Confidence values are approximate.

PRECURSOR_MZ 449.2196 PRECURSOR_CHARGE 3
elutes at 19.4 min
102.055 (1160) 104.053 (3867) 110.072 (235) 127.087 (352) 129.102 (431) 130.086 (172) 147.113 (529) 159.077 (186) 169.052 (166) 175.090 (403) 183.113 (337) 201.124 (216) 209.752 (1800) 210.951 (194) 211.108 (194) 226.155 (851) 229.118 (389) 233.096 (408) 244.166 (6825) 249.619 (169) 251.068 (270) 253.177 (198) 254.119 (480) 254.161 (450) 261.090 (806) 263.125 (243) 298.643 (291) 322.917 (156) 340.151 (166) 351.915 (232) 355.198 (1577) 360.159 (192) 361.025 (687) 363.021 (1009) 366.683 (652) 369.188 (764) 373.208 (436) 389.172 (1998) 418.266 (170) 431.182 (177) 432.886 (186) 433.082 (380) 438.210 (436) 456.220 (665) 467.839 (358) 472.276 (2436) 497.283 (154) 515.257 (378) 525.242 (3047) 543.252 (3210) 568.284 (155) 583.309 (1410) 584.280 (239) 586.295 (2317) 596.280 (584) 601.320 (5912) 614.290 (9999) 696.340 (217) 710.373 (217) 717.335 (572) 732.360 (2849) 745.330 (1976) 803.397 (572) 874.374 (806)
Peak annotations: 147.113 [y1], 244.166 [y2], 373.208 [y3], 472.276 [y4], 601.320 [y5], 732.360 [y6], 366.683 [y6 2+], 803.397 [y7], 254.161 [b2], 369.188 [b3], 456.220 [b4], 543.252 [b5], 614.290 [b6], 745.330 [b7], 874.374 [b8], 129.102 [y1-H2O], 130.086 [y1-NH3], 226.155 [y2-H2O], 355.198 [y3-H2O], 583.309 [y5-H2O], 438.210 [b4-H2O], 525.242 [b5-H2O], 263.125 [b5-H2O 2+], 596.280 [b6-H2O], 298.643 [b6-H2O 2+], 515.257 [a5], 586.295 [a6], 717.335 [a7], 159.077 [SA internal], 201.124 [EV-CO internal], 211.108 [EV-H2O internal], 229.118 [EV internal], 233.096 [ME-CO internal], 261.090 [ME internal], 360.159 [MEV internal], 102.055 [imm(E)], 104.053 [imm(M)]
Suggested sequence: RPDSSAMEVEPK, 0.99
Modifications: none; Chemical formula: C55H92N16O21S; Theoretical neutral mass: 1344.6344 Da; Error: +1.9 ppm; Protein match: PR domain-containing protein 11 (PRDM11, Q9NQV5); Protein positions: 77-88

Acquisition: The origin of the sample is Homo sapiens. Sample details: strain: U2OS; material: cells; extract: SUMO-modified peptides enriched; method: Q Exactive HF, fractionated; fraction: fraction 0. Proteins were subjected to digestion with trypsin. Dissociation method: HCD.